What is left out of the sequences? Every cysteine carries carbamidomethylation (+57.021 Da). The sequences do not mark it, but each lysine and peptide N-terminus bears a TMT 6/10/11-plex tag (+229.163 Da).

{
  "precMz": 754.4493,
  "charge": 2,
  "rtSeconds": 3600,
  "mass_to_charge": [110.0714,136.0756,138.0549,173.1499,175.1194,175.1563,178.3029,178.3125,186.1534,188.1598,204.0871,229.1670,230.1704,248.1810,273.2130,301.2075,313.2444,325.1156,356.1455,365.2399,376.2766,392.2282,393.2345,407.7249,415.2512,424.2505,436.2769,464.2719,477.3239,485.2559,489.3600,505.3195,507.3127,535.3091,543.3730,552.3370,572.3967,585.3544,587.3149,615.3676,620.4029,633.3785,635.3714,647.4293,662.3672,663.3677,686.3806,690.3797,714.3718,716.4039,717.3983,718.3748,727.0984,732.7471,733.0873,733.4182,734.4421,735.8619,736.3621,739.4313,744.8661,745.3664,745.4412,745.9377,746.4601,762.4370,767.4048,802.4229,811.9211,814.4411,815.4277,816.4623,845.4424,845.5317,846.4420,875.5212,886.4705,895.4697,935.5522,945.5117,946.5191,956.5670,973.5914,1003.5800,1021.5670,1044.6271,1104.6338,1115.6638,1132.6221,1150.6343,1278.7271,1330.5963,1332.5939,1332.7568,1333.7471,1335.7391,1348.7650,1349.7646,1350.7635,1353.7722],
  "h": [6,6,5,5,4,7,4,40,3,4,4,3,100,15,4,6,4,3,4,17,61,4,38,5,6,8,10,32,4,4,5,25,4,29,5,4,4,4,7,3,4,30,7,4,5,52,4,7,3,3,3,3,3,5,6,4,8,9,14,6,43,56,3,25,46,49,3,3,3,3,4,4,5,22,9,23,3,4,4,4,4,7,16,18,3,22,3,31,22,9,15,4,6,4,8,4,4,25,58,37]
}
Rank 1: YAAQVLQEK
Match probability: 0.99
PTMs: only the fixed ones | Monoisotopic mass: 1506.8812 Da | Bond coverage: 8 of 8 | Observed mass: 1506.884 Da | Stretches of unproven order: none
Annotation: imm. Y (136.0756), intact tag (230.1704), a1 (365.2399), y1 (376.2766), b1 (393.2345), a2 (436.2769), b2 (464.2719), y2 (505.3195), a3 (507.3127), b3 (535.3091), y3-H2O (615.3676), y3 (633.3785), a4 (635.3714), b4 (663.3677), a5 (734.4421), prec-H2O(2+) (745.4412), prec-NH3(2+) (745.9377), y4 (746.4601), b5 (762.4370), y5 (845.5317), b6 (875.5212), y6-NH3 (956.5670), y6 (973.5914), b7 (1003.5800), y7 (1044.6271), a8 (1104.6338), y8 (1115.6638), b8 (1132.6221)

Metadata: Sample source (organism): Arabidopsis thaliana. Experimental condition: strain: Col-4; material: seedlings; genotype: wild type; medium: half-strength Murashige and Skoog, 1% sucrose, agar; fraction: 5. The enzyme used for digestion was trypsin. Instrument used: Orbitrap Fusion Lumos. Fragmentation used: HCD.